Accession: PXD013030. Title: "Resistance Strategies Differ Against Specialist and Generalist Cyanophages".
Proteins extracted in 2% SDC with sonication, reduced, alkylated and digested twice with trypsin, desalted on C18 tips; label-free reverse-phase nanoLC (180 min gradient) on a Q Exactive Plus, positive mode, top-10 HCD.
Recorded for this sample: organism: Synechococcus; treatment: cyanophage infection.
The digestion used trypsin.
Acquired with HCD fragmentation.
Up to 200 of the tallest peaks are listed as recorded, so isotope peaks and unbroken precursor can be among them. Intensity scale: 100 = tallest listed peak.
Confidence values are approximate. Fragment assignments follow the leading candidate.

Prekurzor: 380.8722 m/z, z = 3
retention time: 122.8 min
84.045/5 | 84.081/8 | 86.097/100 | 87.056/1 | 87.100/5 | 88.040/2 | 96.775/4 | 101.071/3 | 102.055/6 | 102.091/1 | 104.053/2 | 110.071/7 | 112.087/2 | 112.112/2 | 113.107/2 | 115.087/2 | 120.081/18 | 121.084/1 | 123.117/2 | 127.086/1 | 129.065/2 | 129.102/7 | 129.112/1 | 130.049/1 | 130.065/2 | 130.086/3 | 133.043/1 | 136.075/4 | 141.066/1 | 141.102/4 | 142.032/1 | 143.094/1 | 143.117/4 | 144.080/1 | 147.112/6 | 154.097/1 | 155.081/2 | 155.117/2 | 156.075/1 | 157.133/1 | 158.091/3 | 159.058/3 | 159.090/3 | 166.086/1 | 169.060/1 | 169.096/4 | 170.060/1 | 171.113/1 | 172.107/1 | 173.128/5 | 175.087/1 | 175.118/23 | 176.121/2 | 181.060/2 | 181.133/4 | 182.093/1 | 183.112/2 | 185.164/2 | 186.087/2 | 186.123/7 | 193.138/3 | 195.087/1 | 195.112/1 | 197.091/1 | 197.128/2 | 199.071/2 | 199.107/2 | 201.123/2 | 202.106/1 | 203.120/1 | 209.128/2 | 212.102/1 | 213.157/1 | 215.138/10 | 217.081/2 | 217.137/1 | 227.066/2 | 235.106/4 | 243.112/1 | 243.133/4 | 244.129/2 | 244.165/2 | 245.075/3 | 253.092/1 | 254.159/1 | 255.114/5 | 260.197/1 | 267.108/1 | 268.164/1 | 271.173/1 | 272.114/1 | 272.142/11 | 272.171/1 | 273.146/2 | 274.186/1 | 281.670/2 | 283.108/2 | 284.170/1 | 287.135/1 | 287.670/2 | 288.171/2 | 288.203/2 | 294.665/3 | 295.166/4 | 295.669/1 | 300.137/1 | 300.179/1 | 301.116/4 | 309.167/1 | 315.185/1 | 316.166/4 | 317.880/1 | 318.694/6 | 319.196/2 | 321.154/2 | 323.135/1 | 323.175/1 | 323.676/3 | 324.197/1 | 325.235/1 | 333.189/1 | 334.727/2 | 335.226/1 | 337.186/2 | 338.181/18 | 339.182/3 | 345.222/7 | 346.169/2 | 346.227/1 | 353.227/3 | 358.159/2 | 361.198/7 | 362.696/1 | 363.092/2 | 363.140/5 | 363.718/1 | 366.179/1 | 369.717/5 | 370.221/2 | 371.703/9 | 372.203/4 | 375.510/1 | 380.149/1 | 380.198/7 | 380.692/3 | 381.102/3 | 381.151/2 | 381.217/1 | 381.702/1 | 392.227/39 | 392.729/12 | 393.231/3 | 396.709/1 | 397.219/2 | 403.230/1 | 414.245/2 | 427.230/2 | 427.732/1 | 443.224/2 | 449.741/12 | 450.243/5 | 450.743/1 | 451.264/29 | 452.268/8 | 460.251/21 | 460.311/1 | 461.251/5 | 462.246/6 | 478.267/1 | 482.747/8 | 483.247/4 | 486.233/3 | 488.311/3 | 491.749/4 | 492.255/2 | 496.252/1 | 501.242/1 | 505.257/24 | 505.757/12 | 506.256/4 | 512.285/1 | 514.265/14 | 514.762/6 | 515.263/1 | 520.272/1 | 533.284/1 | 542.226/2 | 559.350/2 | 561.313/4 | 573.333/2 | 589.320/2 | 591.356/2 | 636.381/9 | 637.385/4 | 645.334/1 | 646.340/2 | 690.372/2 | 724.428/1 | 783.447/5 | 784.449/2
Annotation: 84.045 -> Imm-E-H2O, 86.097 -> Imm-L/I, 87.100 -> Imm-L/I 13C, 88.040 -> Imm-D, 102.055 -> Imm-E, 112.087 -> Imm-R-NH3, 120.081 -> Imm-F, 121.084 -> Imm-F 13C, 129.112 -> Imm-R, 136.075 -> Imm-Y, 158.091 -> y1-NH3, 175.118 -> y1, 176.121 -> y1 13C, 215.138 -> a2, 217.081 -> int. ED-CO, 227.066 -> int. ED-H2O, 243.133 -> b2, 245.075 -> int. ED, 318.694 -> y4^2, 319.196 -> y4^2 13C, 321.154 -> y2-NH3, 333.189 -> int. FK[Carbamidomethyl], 338.181 -> y2, 339.182 -> y2 13C, 358.159 -> b3, 392.227 -> y5^2, 392.729 -> y5^2 13C, 393.231 -> y5^2 13C2, 449.741 -> y6^2, 450.243 -> y6^2 13C, 450.743 -> y6^2 13C2, 451.264 -> y3, 452.268 -> y3 13C, 505.257 -> y7-H2O^2, 505.757 -> y7-H2O^2 13C, 506.256 -> y7-H2O^2 13C2, 514.265 -> y7^2, 514.762 -> y7^2 13C, 515.263 -> y7^2 13C2, 636.381 -> y4, 637.385 -> y4 13C, 783.447 -> y5, 784.449 -> y5 13C
Possible sequences:
1. IEDFK[Carbamidomethyl]IYR - probable, 90%
Modifications: carbamidomethylation on K5
Chemical formula: C53H81N13O15
Monoisotopic mass: 1139.5975 Da
Error: -2.4 ppm
Backbone bonds with an ion: 7 of 7
Measured neutral mass: 1139.595 Da
Stretches of unproven order: none